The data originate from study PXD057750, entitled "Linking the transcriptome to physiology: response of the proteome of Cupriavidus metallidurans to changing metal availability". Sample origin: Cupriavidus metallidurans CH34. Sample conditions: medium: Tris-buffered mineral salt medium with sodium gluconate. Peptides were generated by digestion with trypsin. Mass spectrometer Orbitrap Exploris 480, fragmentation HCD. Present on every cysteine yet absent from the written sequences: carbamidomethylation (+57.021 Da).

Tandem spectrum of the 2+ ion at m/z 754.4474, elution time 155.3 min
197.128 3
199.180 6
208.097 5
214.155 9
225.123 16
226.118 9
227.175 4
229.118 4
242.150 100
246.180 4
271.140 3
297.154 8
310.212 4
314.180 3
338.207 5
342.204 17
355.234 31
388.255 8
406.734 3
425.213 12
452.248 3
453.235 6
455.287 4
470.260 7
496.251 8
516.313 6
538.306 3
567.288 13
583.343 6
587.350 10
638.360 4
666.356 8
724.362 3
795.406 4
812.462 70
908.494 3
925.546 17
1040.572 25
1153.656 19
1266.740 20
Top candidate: LQLLDLPQAQAAVK
Probability correct: 99%
Elemental formula: C68H118N18O20
Calculated mass: 1506.8770 Da
Precursor mass error: +2.2 ppm
Explained intensity: 90%
Bond coverage: 9 of 13
Source protein: Malate dehydrogenase (mdh, Q1LKG0)
Taxon: Cupriavidus metallidurans
Measured neutral mass: 1506.880 Da
Termini: one end was not made by the enzyme
Fragment assignments: {"b2": 242.150, "y8": 812.462, "b3": 355.234, "y10": 1040.572, "y12": 1266.740, "y11": 1153.656, "y9": 925.546, "int LLD": 342.204, "b2-17": 225.123, "int PQAQAA": 567.288, "int PQAQ": 425.213, "y6": 587.350, "int PQ": 226.118, "a2": 214.155, "int PQA": 297.154, "y4": 388.255, "int PQAQA": 496.251, "int QLLD": 470.260, "b5": 583.343, "y5": 516.313, "int LL-28": 199.180, "b3-17": 338.207, "int LD": 229.118, "int LL": 227.175, "int LLDL": 455.287, "y2": 246.180, "y8^2": 406.734, "int AQA": 271.140}